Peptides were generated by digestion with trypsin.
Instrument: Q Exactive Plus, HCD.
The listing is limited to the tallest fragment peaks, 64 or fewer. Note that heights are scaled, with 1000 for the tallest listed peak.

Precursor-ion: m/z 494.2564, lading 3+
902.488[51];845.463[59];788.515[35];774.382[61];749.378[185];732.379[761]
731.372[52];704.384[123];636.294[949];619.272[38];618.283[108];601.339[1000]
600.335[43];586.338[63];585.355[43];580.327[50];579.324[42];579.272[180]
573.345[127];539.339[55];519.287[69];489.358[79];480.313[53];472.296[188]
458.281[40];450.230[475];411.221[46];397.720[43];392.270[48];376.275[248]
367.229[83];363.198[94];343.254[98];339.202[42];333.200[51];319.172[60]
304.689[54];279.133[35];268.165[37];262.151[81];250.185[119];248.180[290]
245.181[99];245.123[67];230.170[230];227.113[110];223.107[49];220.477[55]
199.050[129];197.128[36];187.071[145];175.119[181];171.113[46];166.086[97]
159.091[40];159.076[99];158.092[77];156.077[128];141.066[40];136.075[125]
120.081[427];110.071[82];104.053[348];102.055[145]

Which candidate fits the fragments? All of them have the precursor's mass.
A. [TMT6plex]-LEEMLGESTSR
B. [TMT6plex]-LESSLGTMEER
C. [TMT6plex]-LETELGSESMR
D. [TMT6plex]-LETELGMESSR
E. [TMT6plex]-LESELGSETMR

A.

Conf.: firm
Assignments:
mz,ion
175.119,y1
262.151,y2
363.198,y3
450.230,y4
579.272,y5
636.294,y6
749.378,y7
343.254,b1
472.296,b2
601.339,b3
732.379,b4
845.463,b5
902.488,b6
158.092,y1-NH3
245.123,y2-NH3
618.283,y6-H2O
619.272,y6-NH3
731.372,y7-H2O
573.345,a3
704.384,a4
159.076,int GE-CO
171.113,int LG
187.071,int GE
102.055,imm(E)
104.053,imm(M)
230.170,tag ion